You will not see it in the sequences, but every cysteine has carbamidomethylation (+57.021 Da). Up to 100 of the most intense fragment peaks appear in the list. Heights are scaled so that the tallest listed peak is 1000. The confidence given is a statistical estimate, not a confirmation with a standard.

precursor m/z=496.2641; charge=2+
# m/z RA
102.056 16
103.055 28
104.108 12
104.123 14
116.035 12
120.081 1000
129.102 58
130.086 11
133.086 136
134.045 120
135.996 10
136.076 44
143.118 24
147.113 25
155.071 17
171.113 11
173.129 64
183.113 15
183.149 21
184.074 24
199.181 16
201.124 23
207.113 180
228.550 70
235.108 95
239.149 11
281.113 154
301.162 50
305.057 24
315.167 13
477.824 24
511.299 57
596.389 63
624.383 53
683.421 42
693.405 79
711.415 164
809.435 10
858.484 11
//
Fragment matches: 134.045 = y1 +D | 281.113 = y2 +F | 301.162 = b3 +GSR | 511.299 = b5 +PL | 624.383 = b6 +L | 711.415 = b7 +S | 858.484 = b8 +F | 116.035 = y1-H2O | 693.405 = b7-H2O | 596.389 = a6 | 683.421 = a7 | 173.129 = int LS-CO | 183.113 = int LS-H2O | 201.124 = int LS | 207.113 = int SF-CO | 235.108 = int SF | 120.081 = immonium F
Matches: {"GSRPLLSFD": "high"}
Formula: C44H70N12O14
Calculated mass: 990.5134 Da
Precursor mass error: +0.2 ppm
Intensity explained: 78%
Bonds covered: 5 of 8
Source protein: Ribosome biogenesis protein BRX1 homolog (Brix1, Q9DCA5)
Protein positions: 161-169
Taxon: Mus musculus
Residues the ladder does not order: G1-R3, P4-L5

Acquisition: Organism: Mus musculus. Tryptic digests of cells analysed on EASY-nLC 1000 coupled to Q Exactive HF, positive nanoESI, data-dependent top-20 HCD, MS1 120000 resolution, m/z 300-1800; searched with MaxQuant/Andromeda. Enzymatic digestion was performed using trypsin. The spectra were recorded on Q Exactive HF. Fragment m/z values are singly charged equivalents where a charge could be assigned, and as recorded otherwise.